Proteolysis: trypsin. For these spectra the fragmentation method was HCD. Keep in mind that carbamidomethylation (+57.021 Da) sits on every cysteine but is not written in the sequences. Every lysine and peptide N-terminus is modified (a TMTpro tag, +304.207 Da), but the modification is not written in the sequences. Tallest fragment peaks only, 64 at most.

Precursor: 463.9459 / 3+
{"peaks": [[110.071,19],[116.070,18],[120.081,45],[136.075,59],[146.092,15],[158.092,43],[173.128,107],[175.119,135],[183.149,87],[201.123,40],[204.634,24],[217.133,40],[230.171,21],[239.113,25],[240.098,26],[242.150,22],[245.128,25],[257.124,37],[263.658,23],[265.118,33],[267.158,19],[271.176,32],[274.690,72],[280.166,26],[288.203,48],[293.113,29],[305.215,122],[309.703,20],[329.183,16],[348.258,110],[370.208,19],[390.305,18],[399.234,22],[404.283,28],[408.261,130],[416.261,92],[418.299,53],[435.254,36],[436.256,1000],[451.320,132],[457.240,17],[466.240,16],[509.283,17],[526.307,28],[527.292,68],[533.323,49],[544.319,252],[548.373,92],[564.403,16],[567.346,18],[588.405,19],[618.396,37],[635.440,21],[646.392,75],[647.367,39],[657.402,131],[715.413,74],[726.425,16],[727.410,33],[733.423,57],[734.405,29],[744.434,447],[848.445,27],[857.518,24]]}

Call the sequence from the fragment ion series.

The precursor appears at m/z 463.9459 with charge 3+; its neutral mass is 1388.816 Da.

Take water plus a proton (19.018) as the start and read the y series from the C-terminus:
y1 175.119: +156.101 = R
y2 288.203: +113.084 = L/I
y3 416.261: +128.058 = Q
y4 544.319: +128.058 = Q
y5 657.402: +113.083 = L/I
y6 744.434: +87.032 = S
y7 857.518: +113.084 = L/I
Step from the final y ion to the whole peptide (MH+): 532.31 = a gap that could be D + L/I, or E + V, or M + P, or N + N, after taking off the terminal +304.21

b fragments, read from the N-terminus, starting with one proton (1.007):
b1 436.256: +435.249 = M with the terminal +304.21
b3 646.392: +210.136 = a gap that could be L/I + P
b4 733.423: +87.031 = S

From b 436.256, y 857.518 and the neutral mass: 97.06 = P

Matched peptide: MPISLQQIR. Calculated mass: 1388.813 Da. The ladders do not distinguish L from I.

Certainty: 99%
Peaks accounted for: 158.092 y1-NH3; 173.128 int IS-CO; 175.119 y1; 201.123 int IS; 242.150 int LQ; 257.124 int QQ; 271.176 y2-NH3; 288.203 y2; 305.215 intact tag; 329.183 int SLQ; 370.208 int LQQ; 399.234 y3-NH3; 408.261 a1; 416.261 y3; 436.256 b1; 457.240 int SLQQ; 526.307 y4-H2O; 527.292 y4-NH3; 544.319 y4; 618.396 a3; 646.392 b3; 657.402 y5; 715.413 b4-H2O; 726.425 y6-H2O; 727.410 y6-NH3; 733.423 b4; 744.434 y6; 857.518 y7